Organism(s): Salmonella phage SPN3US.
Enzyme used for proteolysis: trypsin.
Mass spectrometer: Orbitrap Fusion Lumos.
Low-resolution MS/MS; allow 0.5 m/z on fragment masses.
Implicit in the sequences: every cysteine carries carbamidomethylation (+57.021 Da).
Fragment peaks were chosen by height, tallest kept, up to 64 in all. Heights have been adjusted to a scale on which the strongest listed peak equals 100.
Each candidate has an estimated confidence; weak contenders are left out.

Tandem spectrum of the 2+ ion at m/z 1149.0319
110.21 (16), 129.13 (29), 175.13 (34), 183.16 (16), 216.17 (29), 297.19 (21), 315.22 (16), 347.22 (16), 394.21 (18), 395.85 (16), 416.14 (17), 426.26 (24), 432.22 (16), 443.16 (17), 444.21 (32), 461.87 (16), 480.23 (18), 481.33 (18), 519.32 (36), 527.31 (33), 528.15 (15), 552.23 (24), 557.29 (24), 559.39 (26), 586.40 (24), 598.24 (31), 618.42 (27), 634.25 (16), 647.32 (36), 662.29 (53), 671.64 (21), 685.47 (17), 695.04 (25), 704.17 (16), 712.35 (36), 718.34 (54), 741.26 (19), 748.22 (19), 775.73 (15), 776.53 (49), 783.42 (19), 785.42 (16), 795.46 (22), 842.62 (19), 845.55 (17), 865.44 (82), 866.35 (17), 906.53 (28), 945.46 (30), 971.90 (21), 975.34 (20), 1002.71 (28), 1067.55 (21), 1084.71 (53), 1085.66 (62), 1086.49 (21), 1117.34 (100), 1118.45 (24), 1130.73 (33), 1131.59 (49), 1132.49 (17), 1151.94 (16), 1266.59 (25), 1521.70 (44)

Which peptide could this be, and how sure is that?
SKVEM(ox)ANPASCQLFAQSQER
Assignment confidence: secure, 99%

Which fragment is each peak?
y7 (865.44), y6 (718.34), b6 (662.29), b7 (776.53), y13 (1521.70), y4 (519.32), y5 (647.32), y1 (175.13), b4 (444.21), b2 (216.17), y10 (1266.59), b4-H2O (426.26), b3-H2O (297.19), y7 M+1 (866.35), b3 (315.22), y3 (432.22), a6 or y10++ (634.25)